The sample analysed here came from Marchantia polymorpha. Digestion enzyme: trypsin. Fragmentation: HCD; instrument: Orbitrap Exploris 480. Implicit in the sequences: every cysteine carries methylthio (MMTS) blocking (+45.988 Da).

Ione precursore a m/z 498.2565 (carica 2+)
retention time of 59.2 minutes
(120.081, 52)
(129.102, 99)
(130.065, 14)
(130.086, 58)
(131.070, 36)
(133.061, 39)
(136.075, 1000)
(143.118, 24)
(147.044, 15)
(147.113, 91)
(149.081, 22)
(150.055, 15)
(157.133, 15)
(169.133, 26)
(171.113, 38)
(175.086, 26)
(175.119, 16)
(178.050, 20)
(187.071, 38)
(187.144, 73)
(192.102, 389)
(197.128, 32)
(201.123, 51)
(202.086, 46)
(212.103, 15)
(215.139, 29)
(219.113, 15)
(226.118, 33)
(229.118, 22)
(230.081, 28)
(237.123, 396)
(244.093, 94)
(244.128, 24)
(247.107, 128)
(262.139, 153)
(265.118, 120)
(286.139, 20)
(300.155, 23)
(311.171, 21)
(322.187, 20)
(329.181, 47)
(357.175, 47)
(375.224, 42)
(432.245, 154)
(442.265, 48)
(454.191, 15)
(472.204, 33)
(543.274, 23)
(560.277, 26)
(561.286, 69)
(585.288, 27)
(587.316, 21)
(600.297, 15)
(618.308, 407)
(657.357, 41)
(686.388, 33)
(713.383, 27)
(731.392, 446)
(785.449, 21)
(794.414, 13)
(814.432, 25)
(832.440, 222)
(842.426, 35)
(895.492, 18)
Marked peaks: 147.113 y1, 262.139 y2, 375.224 y3, 432.245 y4, 561.286 y5, 618.308 y6, 731.392 y7, 832.440 y8, 265.118 b2, 129.102 y1-H2O, 130.086 y1-NH3, 244.128 y2-H2O, 543.274 y5-H2O, 600.297 y6-H2O, 713.383 y7-H2O, 814.432 y8-H2O, 247.107 b2-H2O, 237.123 a2, 143.118 int LG-CO, 171.113 int LG, 187.071 int GE, 187.144 int TL-CO, 197.128 int TL-H2O, 201.123 int LD-CO, 215.139 int TL, 229.118 int LD, 244.093 int GEG, 286.139 int GLD, 300.155 int LGE, 357.175 int LGEG, 136.075 immonium Y
Peptide: YTLGEGLDK
Conf.: 0.99
Mods: none
Error: +1.3 ppm
Intensity explained: 76%
Cleavages seen: 8 of 8
From protein: Elongation factor Ts, mitochondrial (EFTS, A0A176WAV9)
Precursor neutral mass: 994.498 Da
Residues the ladder does not order: none